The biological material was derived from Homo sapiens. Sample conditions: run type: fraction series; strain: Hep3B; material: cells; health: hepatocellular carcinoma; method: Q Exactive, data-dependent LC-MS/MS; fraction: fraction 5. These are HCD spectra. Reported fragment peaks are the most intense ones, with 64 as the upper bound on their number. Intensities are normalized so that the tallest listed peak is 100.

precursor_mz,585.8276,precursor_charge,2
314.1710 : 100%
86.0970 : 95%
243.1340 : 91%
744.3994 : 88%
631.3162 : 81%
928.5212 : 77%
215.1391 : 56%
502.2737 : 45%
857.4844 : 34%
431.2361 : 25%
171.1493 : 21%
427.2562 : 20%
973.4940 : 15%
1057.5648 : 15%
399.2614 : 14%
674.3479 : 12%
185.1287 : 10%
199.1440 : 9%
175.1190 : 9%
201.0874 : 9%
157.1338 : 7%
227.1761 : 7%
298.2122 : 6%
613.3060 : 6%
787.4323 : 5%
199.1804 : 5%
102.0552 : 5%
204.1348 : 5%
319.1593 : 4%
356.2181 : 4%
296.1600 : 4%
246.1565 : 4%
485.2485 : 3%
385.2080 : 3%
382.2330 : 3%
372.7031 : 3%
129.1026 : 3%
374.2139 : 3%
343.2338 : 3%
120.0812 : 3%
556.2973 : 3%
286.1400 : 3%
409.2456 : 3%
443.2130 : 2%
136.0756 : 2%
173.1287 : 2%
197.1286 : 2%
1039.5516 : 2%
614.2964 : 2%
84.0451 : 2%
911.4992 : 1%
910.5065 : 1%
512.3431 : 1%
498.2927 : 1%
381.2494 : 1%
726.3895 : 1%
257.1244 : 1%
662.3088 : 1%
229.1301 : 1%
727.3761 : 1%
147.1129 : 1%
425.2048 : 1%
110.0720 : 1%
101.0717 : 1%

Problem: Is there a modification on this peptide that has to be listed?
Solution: No, there is none to report.

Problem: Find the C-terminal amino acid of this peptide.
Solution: Arginine, R.

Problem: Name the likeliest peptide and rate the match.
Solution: IEALLEAGQAR, 99%

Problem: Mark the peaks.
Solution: 84.0451 imm(E-H2O), 86.0970 imm(L/I), 101.0717 imm(Q), 102.0552 imm(E), 157.1338 internal AL-CO, 175.1190 y1, 185.1287 internal AL, 199.1804 internal LL-CO, 201.0874 internal EA, 215.1391 a2, 227.1761 internal LL, 229.1301 y2-NH3, 243.1340 b2, 246.1565 y2, 257.1244 internal AGQ, 296.1600 b3-H2O, 298.2122 internal ALL, 314.1710 b3, 356.2181 internal LLE, 372.7031 y7^2, 374.2139 y3, 399.2614 a4, 409.2456 b4-H2O, 427.2562 b4, 431.2361 y4, 485.2485 y5-NH3, 502.2737 y5, 613.3060 y6-H2O, 631.3162 y6, 726.3895 y7-H2O, 727.3761 y7-NH3, 744.3994 y7, 857.4844 y8, 910.5065 y9-H2O, 911.4992 y9-NH3, 928.5212 y9, 1039.5516 y10-H2O, 1057.5648 y10

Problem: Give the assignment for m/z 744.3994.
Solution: Peak m/z 744.3994 -> y7: the last 7 residues (LEAGQAR), charge 1+.

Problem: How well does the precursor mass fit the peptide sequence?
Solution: Theoretical m/z 585.8275; mass error +0.2 ppm.